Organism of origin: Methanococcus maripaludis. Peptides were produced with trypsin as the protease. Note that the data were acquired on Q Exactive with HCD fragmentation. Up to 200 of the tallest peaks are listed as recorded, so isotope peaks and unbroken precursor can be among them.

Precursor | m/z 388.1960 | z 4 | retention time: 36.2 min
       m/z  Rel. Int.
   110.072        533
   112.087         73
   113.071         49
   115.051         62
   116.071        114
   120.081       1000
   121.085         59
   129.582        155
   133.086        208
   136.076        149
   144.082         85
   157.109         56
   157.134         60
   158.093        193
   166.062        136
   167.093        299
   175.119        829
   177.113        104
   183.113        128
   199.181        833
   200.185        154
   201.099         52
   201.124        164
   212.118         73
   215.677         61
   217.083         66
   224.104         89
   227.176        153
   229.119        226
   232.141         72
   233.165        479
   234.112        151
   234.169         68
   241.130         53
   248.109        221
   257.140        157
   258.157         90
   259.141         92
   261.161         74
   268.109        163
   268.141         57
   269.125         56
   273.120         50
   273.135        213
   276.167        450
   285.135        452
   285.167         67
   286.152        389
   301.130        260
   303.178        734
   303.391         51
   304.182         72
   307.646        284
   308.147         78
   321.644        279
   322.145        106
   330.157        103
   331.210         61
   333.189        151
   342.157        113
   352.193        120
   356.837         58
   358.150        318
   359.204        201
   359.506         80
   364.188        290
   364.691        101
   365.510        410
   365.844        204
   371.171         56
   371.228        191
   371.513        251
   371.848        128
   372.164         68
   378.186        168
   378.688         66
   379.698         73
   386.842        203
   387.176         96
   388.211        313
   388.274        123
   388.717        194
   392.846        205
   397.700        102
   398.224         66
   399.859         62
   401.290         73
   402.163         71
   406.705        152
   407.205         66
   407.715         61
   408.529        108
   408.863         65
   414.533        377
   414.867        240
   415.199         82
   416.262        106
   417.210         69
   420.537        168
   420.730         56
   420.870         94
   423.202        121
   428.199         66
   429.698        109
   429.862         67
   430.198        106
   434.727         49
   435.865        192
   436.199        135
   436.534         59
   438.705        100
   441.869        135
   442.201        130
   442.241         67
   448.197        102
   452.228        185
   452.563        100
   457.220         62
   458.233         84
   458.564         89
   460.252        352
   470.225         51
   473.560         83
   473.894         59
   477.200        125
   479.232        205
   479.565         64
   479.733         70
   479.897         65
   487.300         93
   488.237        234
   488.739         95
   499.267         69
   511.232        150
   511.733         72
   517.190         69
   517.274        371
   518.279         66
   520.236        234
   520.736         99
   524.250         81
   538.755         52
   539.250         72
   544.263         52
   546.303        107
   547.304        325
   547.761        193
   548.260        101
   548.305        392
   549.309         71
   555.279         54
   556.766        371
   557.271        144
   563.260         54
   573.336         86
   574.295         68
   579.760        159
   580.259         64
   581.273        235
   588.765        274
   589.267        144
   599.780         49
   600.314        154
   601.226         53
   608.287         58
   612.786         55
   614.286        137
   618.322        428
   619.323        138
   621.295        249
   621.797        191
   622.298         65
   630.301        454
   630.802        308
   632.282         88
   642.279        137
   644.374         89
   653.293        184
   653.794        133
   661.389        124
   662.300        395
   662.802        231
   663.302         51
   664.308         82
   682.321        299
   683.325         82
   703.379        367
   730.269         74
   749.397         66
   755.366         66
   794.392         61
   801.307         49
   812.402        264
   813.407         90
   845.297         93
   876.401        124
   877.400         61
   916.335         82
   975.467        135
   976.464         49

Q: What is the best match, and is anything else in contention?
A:
- IIFHYH[Carbamidomethyl]TGTM[Oxidation]TR (good, 90%)

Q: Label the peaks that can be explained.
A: 110.07 Imm-H; 112.09 Imm-R-NH3; 120.08 Imm-F; 121.09 Imm-F 13C; 129.58 y2-H2O++; 136.08 Imm-Y; 157.11 y1-H2O; 158.09 y1-NH3; 175.12 y1; 199.18 a2; 200.19 a2 13C; 227.18 b2; 258.16 y2-H2O; 259.14 y2-NH3; 276.17 y2; 359.20 y3-CH4SO; 392.85 y9+++; 406.71 y7-CH4SO++; 407.21 y7-CH4SO++ 13C; 423.20 y3; 429.70 y7-H2O++; 430.20 y7-H2O++ 13C; 434.73 b6++; 438.71 y7++; 441.87 y10+++; 442.20 y10+++ 13C; 448.20 internal FHY; 460.25 y4-CH4SO; 488.24 y8-CH4SO++; 488.74 y8-CH4SO++ 13C; 511.23 y8-H2O++; 511.73 y8-H2O++ 13C; 517.27 y5-CH4SO; 518.28 y5-CH4SO 13C; 520.24 y8++; 520.74 y8++ 13C; 524.25 y4; 555.28 b9-H2O++; 556.77 y9-CH4SO++; 557.27 y9-CH4SO++ 13C; 563.26 y5-H2O; 579.76 y9-H2O++; 580.26 y9-H2O++ 13C; 581.27 y5; 588.77 y9++; 589.27 y9++ 13C; 618.32 y6-CH4SO; 619.32 y6-CH4SO 13C; 630.30 y10-CH4SO++; 630.80 y10-CH4SO++ 13C; 642.28 internal FHYH[Carbamidomethyl]; 653.29 y10-H2O++; 653.79 y10-H2O++ 13C; 662.30 y10++; 662.80 y10++ 13C; 663.30 y10++ 13C2; 664.31 y6-H2O; 682.32 y6; 683.33 y6 13C; 812.40 y7-CH4SO; 813.41 y7-CH4SO 13C; 876.40 y7; 877.40 y7 13C; 975.47 y8-CH4SO; 976.46 y8-CH4SO 13C

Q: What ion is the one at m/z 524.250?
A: m/z 524.250 is assigned as y4, that is, the last 4 residues (TMTR), charge 1+.

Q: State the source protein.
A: F420-dependent formate dehydrogenase 1 subunit alpha (fdhA1, Q6LXQ1), residues 569 to 580.

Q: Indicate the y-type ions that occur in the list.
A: y1, y2, y3, y4, y5, y6, y7, y8, y9 and y10.